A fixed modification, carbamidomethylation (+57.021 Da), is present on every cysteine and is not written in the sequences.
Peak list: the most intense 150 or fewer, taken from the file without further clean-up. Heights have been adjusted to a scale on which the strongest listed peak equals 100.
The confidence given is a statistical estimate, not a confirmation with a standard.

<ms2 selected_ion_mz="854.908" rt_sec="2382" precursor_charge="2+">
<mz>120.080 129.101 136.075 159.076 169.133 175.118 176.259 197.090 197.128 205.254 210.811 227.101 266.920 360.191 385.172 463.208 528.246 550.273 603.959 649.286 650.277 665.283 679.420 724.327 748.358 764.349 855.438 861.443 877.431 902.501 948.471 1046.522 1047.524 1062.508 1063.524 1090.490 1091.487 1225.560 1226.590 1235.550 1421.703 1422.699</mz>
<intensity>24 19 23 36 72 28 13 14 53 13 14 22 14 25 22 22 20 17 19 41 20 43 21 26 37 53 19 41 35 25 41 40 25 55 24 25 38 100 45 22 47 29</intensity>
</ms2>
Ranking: {"TGEPVYNAIVW(+15.99)QCR": 0.70}
Precursor neutral mass: 1707.801 Da
Fragment matches: 136.075 is immonium Y; 159.076 is b2; 169.133 is int(PV-CO); 175.118 is y1; 197.128 is int(PV); 227.101 is int(EP); 360.191 is int(PVY); 385.172 is b4; 463.208 is y3; 665.283 is y4; 764.349 is y5; 877.431 is y6; 948.471 is y7; 1062.508 is y8; 1225.560 is y9; 1421.703 is y11; 1422.699 is y11+i

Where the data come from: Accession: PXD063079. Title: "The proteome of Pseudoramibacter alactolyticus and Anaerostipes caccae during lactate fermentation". Organisms in this study: Anaerostipes caccae and Pseudoramibacter alactolyticus. The sample: material: cells; time: mid-exponential phase. Proteins were subjected to digestion with trypsin. Instrument: Q Exactive; fragmentation: HCD.